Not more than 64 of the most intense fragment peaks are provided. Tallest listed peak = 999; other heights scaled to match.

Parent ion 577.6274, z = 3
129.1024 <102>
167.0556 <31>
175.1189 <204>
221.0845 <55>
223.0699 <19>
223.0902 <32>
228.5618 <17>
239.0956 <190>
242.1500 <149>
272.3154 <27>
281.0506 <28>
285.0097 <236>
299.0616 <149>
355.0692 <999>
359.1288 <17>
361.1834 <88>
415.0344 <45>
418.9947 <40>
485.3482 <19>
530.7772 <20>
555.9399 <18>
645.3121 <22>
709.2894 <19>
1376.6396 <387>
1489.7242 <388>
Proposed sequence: AGIISNDVISREDADR (fairly high)
Modified residues: none
Share of listed intensity explained: 38%
Backbone bonds with an ion: 6 of 15
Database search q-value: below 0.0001
Source protein: Urease accessory protein UreG (ureG, A0A060HK87)
Neutral mass: 1729.860 Da
Ions assigned:
y1: 175.1189
b3: 242.1500
y3: 361.1834
y9²⁺: 530.7772
y11²⁺: 645.3121
y12: 1376.6396
y13: 1489.7242

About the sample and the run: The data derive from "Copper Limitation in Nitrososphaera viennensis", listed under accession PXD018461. The sample was sourced from Nitrososphaera viennensis EN76. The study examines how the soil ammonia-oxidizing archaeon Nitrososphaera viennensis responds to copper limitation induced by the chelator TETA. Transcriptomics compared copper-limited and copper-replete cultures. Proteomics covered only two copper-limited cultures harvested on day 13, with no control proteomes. Proteolysis: trypsin. The instrument in this experiment was Q Exactive Plus. Processing: isotope clusters collapsed and converted to charge 1; other peaks left as measured.